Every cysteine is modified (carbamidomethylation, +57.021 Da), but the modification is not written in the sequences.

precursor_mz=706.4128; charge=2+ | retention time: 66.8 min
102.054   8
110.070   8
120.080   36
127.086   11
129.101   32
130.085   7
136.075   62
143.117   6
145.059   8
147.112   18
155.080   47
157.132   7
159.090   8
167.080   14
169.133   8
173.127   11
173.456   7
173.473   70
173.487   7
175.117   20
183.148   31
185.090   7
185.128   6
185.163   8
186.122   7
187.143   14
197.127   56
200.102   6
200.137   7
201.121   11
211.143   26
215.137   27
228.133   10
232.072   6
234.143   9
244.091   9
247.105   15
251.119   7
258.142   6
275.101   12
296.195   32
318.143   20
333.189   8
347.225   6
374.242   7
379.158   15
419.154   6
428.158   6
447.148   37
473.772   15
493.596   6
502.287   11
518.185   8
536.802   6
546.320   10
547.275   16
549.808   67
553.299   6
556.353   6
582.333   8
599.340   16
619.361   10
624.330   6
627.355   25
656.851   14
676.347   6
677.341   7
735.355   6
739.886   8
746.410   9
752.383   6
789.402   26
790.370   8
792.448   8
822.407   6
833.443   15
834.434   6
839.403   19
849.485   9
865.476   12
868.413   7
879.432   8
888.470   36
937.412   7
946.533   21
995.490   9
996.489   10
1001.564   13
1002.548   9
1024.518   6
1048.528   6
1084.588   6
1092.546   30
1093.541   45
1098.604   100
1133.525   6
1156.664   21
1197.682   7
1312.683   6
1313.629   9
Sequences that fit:
#1 ITVPLVNEAQISK (99%)
PTMs: none; Chemical formula: C63H110N16O20; Mass error: +2.0 ppm; Intensity explained: 32%; Bonds covered: 9 of 12; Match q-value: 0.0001; Observed mass: 1410.811 Da; Order taken from the database: I1-T2, N7-E8, A9-Q10
Assigned peaks:
102.054 immonium E
129.101 y1-18
130.085 y1-17
147.112 y1
187.143 a2
197.127 b2-18
215.137 b2
234.143 y2
296.195 b3-18
347.225 y3
546.320 y5
549.808 y10^2
599.340 y11^2
624.330 internal PLVNEA
789.402 y7
888.470 y8
1001.564 y9
1098.604 y10
1197.682 y11

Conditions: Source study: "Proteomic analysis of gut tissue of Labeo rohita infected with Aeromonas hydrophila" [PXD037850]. The sample was prepared from Labeo rohita. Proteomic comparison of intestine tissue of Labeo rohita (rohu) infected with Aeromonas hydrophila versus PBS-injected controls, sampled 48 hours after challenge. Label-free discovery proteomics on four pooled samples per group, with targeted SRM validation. Sample conditions: material: intestine tissue; treatment: vehicle (PBS injection); time: 48 hours post infection. The protein sample was treated with trypsin for digestion. Run on Orbitrap Fusion, fragmented with HCD.